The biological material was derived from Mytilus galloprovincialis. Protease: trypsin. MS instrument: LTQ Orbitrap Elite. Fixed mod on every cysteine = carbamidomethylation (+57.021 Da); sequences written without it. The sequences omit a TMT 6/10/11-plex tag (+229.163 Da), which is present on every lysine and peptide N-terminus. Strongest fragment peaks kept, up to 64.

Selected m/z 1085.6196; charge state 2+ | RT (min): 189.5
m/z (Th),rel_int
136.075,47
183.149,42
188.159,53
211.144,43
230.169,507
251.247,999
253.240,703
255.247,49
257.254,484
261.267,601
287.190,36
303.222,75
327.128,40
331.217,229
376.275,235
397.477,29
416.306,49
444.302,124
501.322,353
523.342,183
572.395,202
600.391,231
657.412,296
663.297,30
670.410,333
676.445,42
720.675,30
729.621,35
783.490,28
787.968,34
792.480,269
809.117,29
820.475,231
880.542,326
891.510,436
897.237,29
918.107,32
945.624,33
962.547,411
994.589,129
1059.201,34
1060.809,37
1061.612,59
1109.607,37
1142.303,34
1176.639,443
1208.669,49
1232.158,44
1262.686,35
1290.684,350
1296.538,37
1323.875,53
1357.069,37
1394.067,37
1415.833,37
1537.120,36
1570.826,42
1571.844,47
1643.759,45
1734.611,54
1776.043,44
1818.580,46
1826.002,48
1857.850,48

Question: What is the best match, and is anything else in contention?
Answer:
1) TLGVGYAAVDNPIFFK, 99%

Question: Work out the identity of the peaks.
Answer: 136.075 -> immonium Y, 183.149 -> PI-CO internal, 211.144 -> PI internal, 230.169 -> tag ion, 303.222 -> a1, 327.128 -> DNP internal, 331.217 -> b1, 376.275 -> y1, 416.306 -> a2, 444.302 -> b2, 501.322 -> b3, 523.342 -> y2, 572.395 -> a4, 600.391 -> b4, 657.412 -> b5, 670.410 -> y3, 783.490 -> y4, 792.480 -> a6, 820.475 -> b6, 880.542 -> y5, 891.510 -> b7, 962.547 -> b8, 994.589 -> y6, 1061.612 -> b9, 1109.607 -> y7, 1176.639 -> b10, 1262.686 -> y9-NH3, 1290.684 -> b11, 1570.826 -> y12

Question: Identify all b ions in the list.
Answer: b1, b2, b3, b4, b5, b6, b7, b8, b9, b10 and b11.

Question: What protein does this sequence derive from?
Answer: NAD(P) transhydrogenase, mitochondrial (MGAL_10B079845, A0A8B6HSX3), residues 1025 to 1040.

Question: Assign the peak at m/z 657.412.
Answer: That peak, m/z 657.412, is b5: the first 5 residues (TLGVG), charge 1+.

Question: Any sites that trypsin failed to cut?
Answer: There are none.